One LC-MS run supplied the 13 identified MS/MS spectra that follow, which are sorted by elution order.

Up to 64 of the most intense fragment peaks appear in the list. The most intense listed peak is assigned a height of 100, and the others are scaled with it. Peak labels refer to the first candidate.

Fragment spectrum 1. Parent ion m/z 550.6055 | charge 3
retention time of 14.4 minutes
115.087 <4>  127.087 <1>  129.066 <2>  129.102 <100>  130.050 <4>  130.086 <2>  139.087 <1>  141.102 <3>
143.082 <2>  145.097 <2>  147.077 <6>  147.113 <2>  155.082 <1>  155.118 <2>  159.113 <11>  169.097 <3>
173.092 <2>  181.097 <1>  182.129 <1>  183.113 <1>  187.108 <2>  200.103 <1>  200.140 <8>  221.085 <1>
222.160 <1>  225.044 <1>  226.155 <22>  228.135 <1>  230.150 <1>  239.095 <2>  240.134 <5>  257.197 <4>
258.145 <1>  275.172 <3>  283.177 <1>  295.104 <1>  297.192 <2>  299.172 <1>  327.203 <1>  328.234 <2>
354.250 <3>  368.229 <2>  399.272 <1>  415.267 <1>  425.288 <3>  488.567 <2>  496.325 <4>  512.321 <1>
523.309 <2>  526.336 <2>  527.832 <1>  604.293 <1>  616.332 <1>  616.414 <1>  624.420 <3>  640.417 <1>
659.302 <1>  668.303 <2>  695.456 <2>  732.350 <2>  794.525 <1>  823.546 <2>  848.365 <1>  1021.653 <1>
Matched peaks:
- 147.077: y1 +Q
- 275.172: y2 +K
- 604.293: y5 +AEE
- 848.365: y7 +ED
- 668.303: y11^2
- 732.350: y12^2 +K
- 488.567: y12^3
- 187.108: b2 +SV
- 129.066: y1-18
- 130.050: y1-17
- 258.145: y2-17
- 169.097: b2-18
- 297.192: b3-18
- 159.113: a2
Plausible peptides:
* SVKEETKEDAEEKQ: 0.90

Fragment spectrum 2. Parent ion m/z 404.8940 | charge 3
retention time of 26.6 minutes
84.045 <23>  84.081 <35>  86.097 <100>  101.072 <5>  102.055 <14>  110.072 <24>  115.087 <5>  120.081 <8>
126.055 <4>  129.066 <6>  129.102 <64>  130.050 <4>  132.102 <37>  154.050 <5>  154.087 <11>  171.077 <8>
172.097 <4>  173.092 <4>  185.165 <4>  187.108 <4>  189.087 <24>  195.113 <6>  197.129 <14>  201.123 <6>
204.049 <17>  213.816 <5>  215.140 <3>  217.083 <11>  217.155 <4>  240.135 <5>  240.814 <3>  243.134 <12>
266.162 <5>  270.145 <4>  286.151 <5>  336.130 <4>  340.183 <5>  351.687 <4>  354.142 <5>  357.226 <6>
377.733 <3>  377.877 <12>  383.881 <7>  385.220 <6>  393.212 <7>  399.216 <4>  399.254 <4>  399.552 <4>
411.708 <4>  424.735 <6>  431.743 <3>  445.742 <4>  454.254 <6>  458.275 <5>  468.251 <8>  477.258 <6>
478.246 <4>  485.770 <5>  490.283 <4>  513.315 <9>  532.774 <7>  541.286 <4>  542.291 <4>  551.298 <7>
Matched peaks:
- 132.102: y1 +L
- 217.083: b2 +SE
- 354.142: b3 +H
- 477.258: b8^2
- 541.286: b9^2 +Q
- 243.134: y2-17
- 490.283: y8-17^2
- 336.130: b3-18
- 468.251: b8-18^2
- 532.774: b9-17^2
- 189.087: a2
- 399.216: parent-17^3
- 84.045: immonium E-18
- 84.081: immonium K-17
- 86.097: immonium L/I
- 101.072: immonium Q
- 102.055: immonium E
- 110.072: immonium H
- 399.552: parent-17^3 M+1
Plausible peptides:
* SEHKTKLEQL: 0.90

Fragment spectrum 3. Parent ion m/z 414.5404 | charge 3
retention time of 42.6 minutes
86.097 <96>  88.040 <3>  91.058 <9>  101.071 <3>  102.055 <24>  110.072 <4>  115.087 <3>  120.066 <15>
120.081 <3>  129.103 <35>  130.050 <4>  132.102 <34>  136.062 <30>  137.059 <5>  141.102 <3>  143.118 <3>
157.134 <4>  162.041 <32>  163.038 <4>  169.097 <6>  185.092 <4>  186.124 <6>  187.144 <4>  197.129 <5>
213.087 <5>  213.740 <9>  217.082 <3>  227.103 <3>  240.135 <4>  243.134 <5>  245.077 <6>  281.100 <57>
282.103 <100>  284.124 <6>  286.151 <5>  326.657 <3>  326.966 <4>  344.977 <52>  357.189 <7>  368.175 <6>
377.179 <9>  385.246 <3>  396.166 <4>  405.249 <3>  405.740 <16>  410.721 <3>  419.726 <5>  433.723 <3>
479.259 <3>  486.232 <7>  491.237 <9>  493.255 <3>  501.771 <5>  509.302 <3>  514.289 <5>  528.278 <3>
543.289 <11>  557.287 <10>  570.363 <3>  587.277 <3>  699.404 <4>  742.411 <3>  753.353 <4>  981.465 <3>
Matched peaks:
- 132.102: y1 +L
- 326.657: b5^2
- 753.353: b6 +T
- 377.179: b6^2
- 433.723: b7^2 +I
- 981.465: b8 +D
- 491.237: b8^2
- 243.134: y2-18
- 240.135: b2-18
- 368.175: b6-18^2
- 86.097: immonium L/I
- 88.040: immonium D
- 101.071: immonium Q
- 102.055: immonium E
- 110.072: immonium H
Plausible peptides:
* KEHQETIDEL: 0.99

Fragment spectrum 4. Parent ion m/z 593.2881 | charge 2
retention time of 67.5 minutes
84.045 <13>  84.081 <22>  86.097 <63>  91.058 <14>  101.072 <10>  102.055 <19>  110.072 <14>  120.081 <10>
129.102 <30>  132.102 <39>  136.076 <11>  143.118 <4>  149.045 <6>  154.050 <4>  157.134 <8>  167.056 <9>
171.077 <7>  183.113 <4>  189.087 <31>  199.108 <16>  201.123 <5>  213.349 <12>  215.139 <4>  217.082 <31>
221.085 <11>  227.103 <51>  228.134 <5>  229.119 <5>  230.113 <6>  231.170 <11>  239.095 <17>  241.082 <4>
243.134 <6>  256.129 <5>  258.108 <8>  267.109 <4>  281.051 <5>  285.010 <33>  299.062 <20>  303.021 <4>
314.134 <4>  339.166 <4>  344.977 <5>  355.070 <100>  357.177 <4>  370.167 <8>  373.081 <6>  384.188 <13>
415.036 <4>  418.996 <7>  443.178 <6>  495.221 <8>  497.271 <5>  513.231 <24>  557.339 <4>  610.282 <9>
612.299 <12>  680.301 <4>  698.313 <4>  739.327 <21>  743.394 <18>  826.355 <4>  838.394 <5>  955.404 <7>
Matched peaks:
- 132.102: y1 +L
- 231.170: y2 +V
- 743.394: y7
- 217.082: b2 +SE
- 314.134: b3 +P
- 443.178: b4 +E
- 826.355: b8
- 955.404: b9 +E
- 189.087: a2
- 256.129: int(PGT)
- 339.166: int(QEV-18)
- 357.177: int(QEV)
- 384.188: int(PGTQ)
- 513.231: int(PGTQE)
- 610.282: int(PEPGTQ)
- 612.299: int(PGTQEV)
- 84.045: immonium E-18
- 86.097: immonium L/I
- 101.072: immonium Q
- 102.055: immonium E
Plausible peptides:
* SEPEPGTQEVL: 0.99

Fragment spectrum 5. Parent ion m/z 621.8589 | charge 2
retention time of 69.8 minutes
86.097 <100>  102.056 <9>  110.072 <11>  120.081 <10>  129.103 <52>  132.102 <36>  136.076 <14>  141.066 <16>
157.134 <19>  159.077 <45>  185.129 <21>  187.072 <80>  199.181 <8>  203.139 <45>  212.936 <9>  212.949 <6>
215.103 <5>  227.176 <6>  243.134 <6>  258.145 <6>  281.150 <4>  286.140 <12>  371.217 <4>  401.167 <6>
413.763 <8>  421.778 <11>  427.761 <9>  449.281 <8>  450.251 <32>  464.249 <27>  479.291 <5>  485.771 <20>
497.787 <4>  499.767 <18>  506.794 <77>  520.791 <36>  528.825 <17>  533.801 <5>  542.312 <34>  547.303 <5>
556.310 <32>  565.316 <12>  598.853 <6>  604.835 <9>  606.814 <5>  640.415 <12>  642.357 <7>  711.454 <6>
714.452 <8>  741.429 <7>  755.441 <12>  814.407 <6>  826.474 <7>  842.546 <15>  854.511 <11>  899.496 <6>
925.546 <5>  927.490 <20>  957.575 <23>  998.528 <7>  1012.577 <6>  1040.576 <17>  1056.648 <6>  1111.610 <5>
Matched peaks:
- 132.102: y1 +L
- 203.139: y2 +A
- 714.452: y6
- 842.546: y7 +K
- 421.778: y7^2
- 957.575: y8 +D
- 479.291: y8^2
- 1056.648: y9 +V
- 528.825: y9^2
- 187.072: b2 +GE
- 286.140: b3 +V
- 401.167: b4 +D
- 814.407: b7 +KRE
- 927.490: b8 +L
- 464.249: b8^2
- 1040.576: b9 +I
- 520.791: b9^2
- 1111.610: b10 +A
- 556.310: b10^2
- 185.129: y2-18
- 547.303: b10-18^2
- 159.077: a2
- 258.145: a3
- 899.496: a8
- 1012.577: a9
- 199.181: int(LI-28)
- 215.103: int(VD)
- 227.176: int(LI)
- 243.134: int(EL)
- 86.097: immonium L/I
- 102.056: immonium E
Plausible peptides:
* GEVDKRELIAL: 0.99

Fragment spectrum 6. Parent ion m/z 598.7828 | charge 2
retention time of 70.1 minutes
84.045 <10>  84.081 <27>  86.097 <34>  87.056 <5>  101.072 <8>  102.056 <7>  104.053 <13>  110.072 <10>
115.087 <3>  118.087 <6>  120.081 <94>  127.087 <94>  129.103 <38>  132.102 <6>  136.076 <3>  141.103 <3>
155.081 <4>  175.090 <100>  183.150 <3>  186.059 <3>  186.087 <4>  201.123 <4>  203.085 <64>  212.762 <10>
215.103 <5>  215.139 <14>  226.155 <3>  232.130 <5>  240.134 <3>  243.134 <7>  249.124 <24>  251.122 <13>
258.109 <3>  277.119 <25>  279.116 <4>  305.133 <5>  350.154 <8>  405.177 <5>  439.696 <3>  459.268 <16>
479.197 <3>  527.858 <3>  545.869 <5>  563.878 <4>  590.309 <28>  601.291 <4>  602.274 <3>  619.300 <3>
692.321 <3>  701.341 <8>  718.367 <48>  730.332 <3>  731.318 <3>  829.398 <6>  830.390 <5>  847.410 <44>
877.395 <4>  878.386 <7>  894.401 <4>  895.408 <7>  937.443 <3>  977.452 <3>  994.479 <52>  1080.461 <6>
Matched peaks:
- 118.087: y1 +V
- 232.130: y2 +N
- 459.268: y4 +RA
- 590.309: y5 +M
- 718.367: y6 +Q
- 847.410: y7 +E
- 994.479: y8 +F
- 203.085: b2 +AM
- 350.154: b3 +F
- 479.197: b4 +E
- 894.401: b7 +QMR
- 215.103: y2-17
- 701.341: y6-17
- 829.398: y7-18
- 830.390: y7-17
- 977.452: y8-17
- 175.090: a2
- 186.087: int(AN)
- 249.124: int(FE-28)
- 251.122: int(MF-28)
- 258.109: int(EQ)
- 277.119: int(FE)
- 279.116: int(MF)
- 405.177: int(FEQ)
- 84.045: immonium E-18
- 87.056: immonium N
- 101.072: immonium Q
- 102.056: immonium E
- 104.053: immonium M
- 120.081: immonium F
Plausible peptides:
* AMFEQMRANV: 0.99

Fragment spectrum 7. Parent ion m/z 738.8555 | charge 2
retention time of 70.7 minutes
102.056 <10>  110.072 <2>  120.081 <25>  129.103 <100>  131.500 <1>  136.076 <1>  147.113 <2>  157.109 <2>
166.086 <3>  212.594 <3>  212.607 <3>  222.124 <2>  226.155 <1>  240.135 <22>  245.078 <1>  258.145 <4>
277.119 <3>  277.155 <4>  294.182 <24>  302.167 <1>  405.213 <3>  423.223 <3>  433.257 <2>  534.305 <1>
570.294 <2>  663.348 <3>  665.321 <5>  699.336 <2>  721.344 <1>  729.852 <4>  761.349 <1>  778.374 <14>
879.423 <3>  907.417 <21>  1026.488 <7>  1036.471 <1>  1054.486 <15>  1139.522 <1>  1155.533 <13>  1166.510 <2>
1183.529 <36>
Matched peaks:
- 166.086: y1 +F
- 294.182: y2 +K
- 423.223: y3 +E
- 570.294: y4 +F
- 699.336: y5 +E
- 433.257: b3 +RLY
- 534.305: b4 +T
- 663.348: b5 +E
- 778.374: b6 +D
- 907.417: b7 +E
- 1054.486: b8 +F
- 1183.529: b9 +E
- 277.155: y2-17
- 405.213: y3-18
- 761.349: b6-17
- 1036.471: b8-18
- 1166.510: b9-17
- 879.423: a7
- 1026.488: a8
- 1155.533: a9
- 729.852: parent-18^2
- 240.135: int(EK-18)
- 245.078: int(ED)
- 258.145: int(EK)
- 277.119: int(EF)
- 102.056: immonium E
- 120.081: immonium F
- 136.076: immonium Y
Plausible peptides:
* RLYTEDEFEKF: 0.99

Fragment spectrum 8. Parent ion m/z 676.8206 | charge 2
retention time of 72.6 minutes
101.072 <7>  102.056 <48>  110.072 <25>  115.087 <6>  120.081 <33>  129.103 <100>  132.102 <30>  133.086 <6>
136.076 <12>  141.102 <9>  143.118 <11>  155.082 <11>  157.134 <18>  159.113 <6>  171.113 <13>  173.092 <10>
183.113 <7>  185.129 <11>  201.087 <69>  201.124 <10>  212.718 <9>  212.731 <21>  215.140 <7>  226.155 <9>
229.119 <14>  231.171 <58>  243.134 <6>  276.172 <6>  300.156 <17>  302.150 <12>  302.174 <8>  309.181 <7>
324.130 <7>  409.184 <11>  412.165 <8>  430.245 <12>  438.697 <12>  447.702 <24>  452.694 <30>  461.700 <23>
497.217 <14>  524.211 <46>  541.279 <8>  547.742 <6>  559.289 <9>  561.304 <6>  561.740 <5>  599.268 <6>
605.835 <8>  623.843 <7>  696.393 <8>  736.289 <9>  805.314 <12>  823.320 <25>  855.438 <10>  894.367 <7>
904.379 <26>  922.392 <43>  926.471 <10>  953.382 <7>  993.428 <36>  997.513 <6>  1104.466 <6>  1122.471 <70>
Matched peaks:
- 132.102: y1 +L
- 231.171: y2 +V
- 201.087: b2 +AE
- 409.184: b4 +AH
- 524.211: b5 +D
- 736.289: b7 +PD
- 823.320: b8 +S
- 412.165: b8^2
- 922.392: b9 +V
- 461.700: b9^2
- 993.428: b10 +A
- 497.217: b10^2
- 1122.471: b11 +E
- 561.740: b11^2
- 805.314: b8-18
- 904.379: b9-18
- 452.694: b9-18^2
- 1104.466: b11-18
- 173.092: a2
- 143.118: int(VA-28)
- 171.113: int(VA)
- 201.124: int(EV-28)
- 229.119: int(EV)
- 300.156: int(VAE)
- 324.130: int(AHD)
- 599.268: int(PDSVAE)
- 102.056: immonium E
- 110.072: immonium H
Plausible peptides:
* AEAHDPDSVAEVL: 0.99

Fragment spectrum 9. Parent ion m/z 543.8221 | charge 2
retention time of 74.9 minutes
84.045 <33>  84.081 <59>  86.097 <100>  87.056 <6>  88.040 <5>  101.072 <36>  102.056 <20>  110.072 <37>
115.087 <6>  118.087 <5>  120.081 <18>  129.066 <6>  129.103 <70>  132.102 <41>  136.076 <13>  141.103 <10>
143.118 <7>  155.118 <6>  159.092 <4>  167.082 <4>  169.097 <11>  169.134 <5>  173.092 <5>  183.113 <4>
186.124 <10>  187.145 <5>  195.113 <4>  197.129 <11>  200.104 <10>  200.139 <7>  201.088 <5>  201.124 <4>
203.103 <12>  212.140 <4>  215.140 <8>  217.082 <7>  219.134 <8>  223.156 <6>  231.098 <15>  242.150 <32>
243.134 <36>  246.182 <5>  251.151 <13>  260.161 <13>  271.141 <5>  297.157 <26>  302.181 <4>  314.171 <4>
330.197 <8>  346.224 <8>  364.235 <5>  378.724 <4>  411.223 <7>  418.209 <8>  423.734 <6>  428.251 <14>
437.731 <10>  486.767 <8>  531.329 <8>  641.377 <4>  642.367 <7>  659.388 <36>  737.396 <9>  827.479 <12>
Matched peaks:
- 132.102: y1 +L
- 260.161: y2 +Q
- 428.251: y4 +PA
- 531.329: b5
- 659.388: b6 +Q
- 330.197: b6^2
- 378.724: b7^2 +P
- 827.479: b8 +A
- 242.150: y2-18
- 243.134: y2-17
- 314.171: y3-17
- 411.223: y4-17
- 641.377: b6-18
- 642.367: b6-17
- 271.141: int(AAQ)
- 297.157: int(AQP)
- 418.209: int(FAAQ)
- 84.045: immonium Q-17
- 84.081: immonium K-17
- 86.097: immonium L/I
- 101.072: immonium Q
- 120.081: immonium F
Plausible peptides:
* KLFAAQPAQL: 0.99

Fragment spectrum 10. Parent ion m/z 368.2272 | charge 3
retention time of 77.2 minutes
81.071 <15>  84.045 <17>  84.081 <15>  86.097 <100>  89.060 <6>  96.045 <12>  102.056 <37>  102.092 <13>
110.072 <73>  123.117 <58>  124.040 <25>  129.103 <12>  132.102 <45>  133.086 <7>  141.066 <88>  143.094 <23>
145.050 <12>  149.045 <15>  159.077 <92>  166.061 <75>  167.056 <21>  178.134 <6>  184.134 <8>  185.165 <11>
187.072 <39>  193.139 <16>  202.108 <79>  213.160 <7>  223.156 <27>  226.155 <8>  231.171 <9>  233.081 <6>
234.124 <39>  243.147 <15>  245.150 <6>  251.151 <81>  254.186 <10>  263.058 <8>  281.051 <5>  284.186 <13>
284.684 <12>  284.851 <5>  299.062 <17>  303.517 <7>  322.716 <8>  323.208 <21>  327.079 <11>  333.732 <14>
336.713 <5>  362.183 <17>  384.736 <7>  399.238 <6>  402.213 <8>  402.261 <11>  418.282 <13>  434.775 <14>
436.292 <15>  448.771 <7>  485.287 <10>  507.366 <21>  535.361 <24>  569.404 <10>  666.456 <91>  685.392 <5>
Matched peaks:
- 132.102: y1 +L
- 231.171: y2 +V
- 569.404: y5 +PKL
- 666.456: y6 +P
- 333.732: y6^2
- 402.261: y7^2 +H
- 187.072: b2 +GE
- 213.160: y2-18
- 159.077: a2
- 323.208: int(PPK)
- 436.292: int(PPKL)
- 535.361: int(PPKLV)
- 84.045: immonium E-18
- 84.081: immonium K-17
- 86.097: immonium L/I
- 102.056: immonium E
- 110.072: immonium H
Plausible peptides:
* GEIHPPKLVL: 0.99

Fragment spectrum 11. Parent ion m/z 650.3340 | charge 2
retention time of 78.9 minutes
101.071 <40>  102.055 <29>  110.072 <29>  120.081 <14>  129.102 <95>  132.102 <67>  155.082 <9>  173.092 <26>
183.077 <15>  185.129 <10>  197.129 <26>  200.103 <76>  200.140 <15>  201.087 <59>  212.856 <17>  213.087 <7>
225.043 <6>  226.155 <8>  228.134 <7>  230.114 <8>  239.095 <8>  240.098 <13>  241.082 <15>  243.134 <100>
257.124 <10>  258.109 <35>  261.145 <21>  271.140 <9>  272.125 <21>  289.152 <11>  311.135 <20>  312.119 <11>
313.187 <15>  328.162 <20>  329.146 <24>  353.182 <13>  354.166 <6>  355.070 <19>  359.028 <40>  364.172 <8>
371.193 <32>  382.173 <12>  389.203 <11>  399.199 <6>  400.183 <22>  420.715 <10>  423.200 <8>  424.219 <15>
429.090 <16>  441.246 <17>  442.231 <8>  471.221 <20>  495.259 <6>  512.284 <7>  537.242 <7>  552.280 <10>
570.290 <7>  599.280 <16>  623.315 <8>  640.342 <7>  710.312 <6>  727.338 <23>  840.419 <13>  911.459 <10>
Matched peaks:
- 132.102: y1 +L
- 261.145: y2 +E
- 389.203: y3 +Q
- 201.087: b2 +AE
- 272.125: b3 +A
- 400.183: b4 +Q
- 471.221: b5 +A
- 599.280: b6 +Q
- 727.338: b7 +Q
- 840.419: b8 +L
- 911.459: b9 +A
- 243.134: y2-18
- 371.193: y3-18
- 442.231: y4-18
- 183.077: b2-18
- 382.173: b4-18
- 710.312: b7-17
- 173.092: a2
- 271.140: int(AQA)
- 311.135: int(EAQ-18)
- 313.187: int(QLA)
- 328.162: int(QAQ)
- 329.146: int(EAQ)
- 399.199: int(AQAQ)
- 441.246: int(AQQL)
- 101.071: immonium Q
- 102.055: immonium E
Plausible peptides:
* AEAQAQQLAQEL: 0.99

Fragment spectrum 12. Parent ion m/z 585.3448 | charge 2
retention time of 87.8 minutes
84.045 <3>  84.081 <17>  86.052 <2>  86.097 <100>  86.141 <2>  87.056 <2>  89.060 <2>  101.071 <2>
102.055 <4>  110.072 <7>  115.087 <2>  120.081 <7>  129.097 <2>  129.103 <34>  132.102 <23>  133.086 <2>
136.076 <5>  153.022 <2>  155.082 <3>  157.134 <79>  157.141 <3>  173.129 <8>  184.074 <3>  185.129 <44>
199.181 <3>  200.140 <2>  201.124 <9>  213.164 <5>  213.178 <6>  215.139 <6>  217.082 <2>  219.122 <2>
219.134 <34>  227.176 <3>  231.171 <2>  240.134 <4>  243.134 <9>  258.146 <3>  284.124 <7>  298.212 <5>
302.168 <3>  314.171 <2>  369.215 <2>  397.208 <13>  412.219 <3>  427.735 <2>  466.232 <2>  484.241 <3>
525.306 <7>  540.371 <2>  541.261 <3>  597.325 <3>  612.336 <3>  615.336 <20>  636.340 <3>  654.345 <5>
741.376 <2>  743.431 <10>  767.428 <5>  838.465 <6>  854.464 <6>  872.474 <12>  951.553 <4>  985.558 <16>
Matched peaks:
- 132.102: y1 +L
- 219.134: y2 +S
- 615.336: y6
- 743.431: y7 +K
- 872.474: y8 +E
- 985.558: y9 +L
- 185.129: b2 +AL
- 298.212: b3 +L
- 838.465: b8
- 951.553: b9 +L
- 201.124: y2-18
- 597.325: y6-18
- 854.464: y8-18
- 427.735: y8-18^2
- 157.134: a2
- 155.082: int(PG)
- 199.181: int(LL-28)
- 215.139: int(LE-28)
- 227.176: int(LL)
- 240.134: int(EK-18)
- 243.134: int(LE)
- 258.146: int(EK)
- 284.124: int(PGE)
- 397.208: int(PGEL)
- 412.219: int(EKPG)
- 484.241: int(PGELS)
- 84.045: immonium E-18
- 84.081: immonium K-17
- 86.097: immonium L/I
- 102.055: immonium E
Plausible peptides:
* ALLEKPGELSL: 0.99

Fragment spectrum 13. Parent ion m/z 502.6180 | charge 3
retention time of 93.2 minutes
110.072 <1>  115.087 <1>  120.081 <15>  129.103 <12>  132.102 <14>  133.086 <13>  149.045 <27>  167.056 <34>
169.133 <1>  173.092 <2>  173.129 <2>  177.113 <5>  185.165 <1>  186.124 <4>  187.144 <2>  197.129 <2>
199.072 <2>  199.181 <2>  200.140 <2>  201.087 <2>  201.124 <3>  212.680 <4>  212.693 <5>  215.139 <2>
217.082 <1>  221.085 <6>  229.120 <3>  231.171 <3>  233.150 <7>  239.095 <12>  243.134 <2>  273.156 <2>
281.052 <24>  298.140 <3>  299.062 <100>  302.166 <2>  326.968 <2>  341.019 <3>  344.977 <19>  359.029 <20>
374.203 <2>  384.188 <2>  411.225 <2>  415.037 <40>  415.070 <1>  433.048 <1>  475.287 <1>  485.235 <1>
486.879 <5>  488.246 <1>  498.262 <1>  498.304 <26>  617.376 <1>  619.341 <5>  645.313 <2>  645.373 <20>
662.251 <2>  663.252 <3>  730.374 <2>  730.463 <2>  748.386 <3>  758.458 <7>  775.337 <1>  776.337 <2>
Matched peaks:
- 132.102: y1 +L
- 475.287: y4 +KTN
- 619.341: y6 +SG
- 748.386: y7 +E
- 498.304: b4
- 645.373: b5 +F
- 758.458: b6 +L
- 229.120: y2-17
- 730.374: y7-18
- 617.376: a5
- 730.463: a6
- 120.081: immonium F
Plausible peptides:
* RLIDFLESGKTNL: 0.99

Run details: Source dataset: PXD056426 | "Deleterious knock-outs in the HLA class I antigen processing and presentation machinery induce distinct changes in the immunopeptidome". Sample source (organism): Homo sapiens. These are peptides measured without any protease digest. The peptide ions were fragmented by HCD; the mass spectrometer was Q Exactive HF.